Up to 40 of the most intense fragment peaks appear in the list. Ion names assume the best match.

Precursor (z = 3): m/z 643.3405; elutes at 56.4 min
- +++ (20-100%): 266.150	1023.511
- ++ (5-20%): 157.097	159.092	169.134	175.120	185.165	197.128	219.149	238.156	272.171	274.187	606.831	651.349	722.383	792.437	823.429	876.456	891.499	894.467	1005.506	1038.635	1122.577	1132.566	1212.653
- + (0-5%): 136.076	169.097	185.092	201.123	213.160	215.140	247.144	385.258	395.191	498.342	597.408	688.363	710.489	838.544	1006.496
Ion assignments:
175.120 → y1 +R
792.437 → y8
891.499 → y9 +V
1212.653 → y12 +PSH
606.831 → y12²⁺
213.160 → b2 +LV
185.165 → a2
159.092 → W immonium
Call: LVWTTDPSHVSAAFGLAR
Reliability: strong
Close rivals: -
Modified residues: none
Formula: C88H134N24O25
Theoretical neutral mass: 1926.9952 Da
Precursor mass error: +2.3 ppm
Explained intensity: 20%
Backbone bonds with an ion: 5 of 17
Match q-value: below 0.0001
Protein: non-specific serine/threonine protein kinase (OGH68_12155, A0ABY6I8I1)
Protein's organism: Streptomyces peucetius
Precursor neutral mass: 1927.000 Da
Residues whose order the peaks leave open: L1-V2, W3-D6, P7-H9, S11-A17

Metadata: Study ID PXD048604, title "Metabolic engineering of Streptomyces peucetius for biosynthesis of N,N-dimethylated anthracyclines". Material from Streptomyces peucetius subsp. caesius was analysed. The proteins underwent trypsin digestion. The peptide ions were fragmented by HCD; the mass spectrometer was Q Exactive HF.